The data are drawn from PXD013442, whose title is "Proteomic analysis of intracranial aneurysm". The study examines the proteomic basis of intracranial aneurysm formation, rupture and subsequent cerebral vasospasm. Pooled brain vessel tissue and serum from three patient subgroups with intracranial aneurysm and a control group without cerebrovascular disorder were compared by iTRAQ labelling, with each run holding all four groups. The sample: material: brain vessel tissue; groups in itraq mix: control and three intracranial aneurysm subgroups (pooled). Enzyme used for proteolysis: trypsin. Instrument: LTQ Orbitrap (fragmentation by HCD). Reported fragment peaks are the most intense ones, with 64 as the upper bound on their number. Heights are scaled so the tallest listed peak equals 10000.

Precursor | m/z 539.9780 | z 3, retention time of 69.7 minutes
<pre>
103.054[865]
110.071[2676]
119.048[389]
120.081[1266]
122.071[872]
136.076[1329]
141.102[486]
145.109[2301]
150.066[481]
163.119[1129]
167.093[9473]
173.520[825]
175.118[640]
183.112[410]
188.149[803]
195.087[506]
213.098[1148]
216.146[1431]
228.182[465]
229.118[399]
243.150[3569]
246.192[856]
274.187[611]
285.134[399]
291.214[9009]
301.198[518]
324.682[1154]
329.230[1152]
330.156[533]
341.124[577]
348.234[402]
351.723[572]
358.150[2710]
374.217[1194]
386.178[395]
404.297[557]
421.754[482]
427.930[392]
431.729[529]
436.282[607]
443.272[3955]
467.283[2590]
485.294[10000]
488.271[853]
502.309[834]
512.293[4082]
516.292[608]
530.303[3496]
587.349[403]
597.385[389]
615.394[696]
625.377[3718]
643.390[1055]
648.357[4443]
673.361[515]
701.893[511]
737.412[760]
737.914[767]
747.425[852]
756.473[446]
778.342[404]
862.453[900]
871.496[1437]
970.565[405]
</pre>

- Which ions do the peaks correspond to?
  291.214: y1 +K[+144.1021] | 485.294: y2 +H[+57.0215] | 243.150: y2++ | 648.357: y3 +Y | 324.682: y3++ | 747.425: y4 +V | 374.217: y4++ | 862.453: y5 +D | 431.729: y5++ | 488.271: y6++ +I | 701.893: y10++ | 216.146: b1 +[+144.1021]-A | 329.230: b2 +L | 443.272: b3 +N | 530.303: b4 +S | 643.390: b5 +I | 756.473: b6 +I | 871.496: b7 +D | 970.565: b8 +V | 274.187: y1-NH3 | 467.283: y2-H2O | 512.293: b4-H2O | 625.377: b5-H2O | 188.149: a1 | 502.309: a4 | 615.394: a5 | 229.118: int(ID) | 330.156: int(YH[+57.0215]-CO) | 358.150: int(YH[+57.0215]) | 110.071: H immonium | 136.076: Y immonium | 145.109: cleaved tag

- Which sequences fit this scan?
  * [+144.1021]-ALNSIIDVYH[+57.0215]K[+144.1021] (0.90)

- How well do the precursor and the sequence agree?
  Error -0.5 ppm vs. calculated m/z 539.9783.

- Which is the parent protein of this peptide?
  Protein S100-A8 (S100A8, P05109), residues 8 to 18.

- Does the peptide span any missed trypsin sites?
  No missed cleavages.

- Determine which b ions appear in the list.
  b1, b2, b3, b4, b5, b6, b7 and b8.